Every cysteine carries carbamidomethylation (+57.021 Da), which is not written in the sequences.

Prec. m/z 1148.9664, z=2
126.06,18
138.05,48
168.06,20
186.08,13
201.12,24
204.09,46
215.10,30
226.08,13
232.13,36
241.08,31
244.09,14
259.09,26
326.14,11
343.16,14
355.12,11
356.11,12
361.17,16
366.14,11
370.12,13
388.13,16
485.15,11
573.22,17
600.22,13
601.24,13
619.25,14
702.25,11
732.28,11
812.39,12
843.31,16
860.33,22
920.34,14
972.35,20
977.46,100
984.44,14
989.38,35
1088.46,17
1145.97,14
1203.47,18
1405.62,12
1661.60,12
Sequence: ADSTDQNQEVDSSDSVEEENV (90%)
PTMs: none
Explained intensity: 37%
Bond coverage: 8 of 20
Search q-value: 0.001
Protein match: Mucin-like protein 2 (Mucl2, P02815)
Protein positions: 46-66
Organism: Mus musculus
Neutral mass: 2295.918 Da
Assignments: 215.10 y2-NH3 | 232.13 y2 | 343.16 y3-H2O | 361.17 y3 | 370.12 int. EEE-H2O | 388.13 int. EEE | 600.22 b6-H2O | 601.24 y5-H2O | 619.25 y5 | 732.28 b7 | 843.31 b8-NH3 | 860.33 b8 | 972.35 b9-NH3 | 989.38 b9 | 1088.46 b10 | 1203.47 b11

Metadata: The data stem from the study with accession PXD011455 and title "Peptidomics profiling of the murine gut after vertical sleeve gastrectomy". The origin of the sample is Mus musculus. Sample conditions: extract: 80% acetonitrile supernatant, HLB solid phase extraction, reduced and alkylated peptides. Note that the peptides were measured with no protease digestion. Instrument | Q Exactive.